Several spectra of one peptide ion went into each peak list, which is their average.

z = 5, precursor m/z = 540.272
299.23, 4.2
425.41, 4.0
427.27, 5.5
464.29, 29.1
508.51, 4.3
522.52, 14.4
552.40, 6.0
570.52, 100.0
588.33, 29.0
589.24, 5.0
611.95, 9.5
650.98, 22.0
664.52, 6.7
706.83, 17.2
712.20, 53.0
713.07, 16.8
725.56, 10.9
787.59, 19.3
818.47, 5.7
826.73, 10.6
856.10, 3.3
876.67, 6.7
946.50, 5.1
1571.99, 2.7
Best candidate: KPNLVTAHSLESYMHAVAGEVGSDGK
Estimated probability: 60%
Annotated peaks: {"570.52": "b15+++", "712.20": "b13-H2O++", "588.33": "b16-H2O+++ or b16-NH3+++", "650.98": "b18+++", "706.83": "b20-H2O+++", "522.52": "b10-H2O++", "552.40": "b5", "425.41": "a4", "1571.99": "b14"}

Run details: In terms of species, the sample is from Zea mays. These are HCD spectra. The fragment scans are low resolution (about ±0.5 m/z).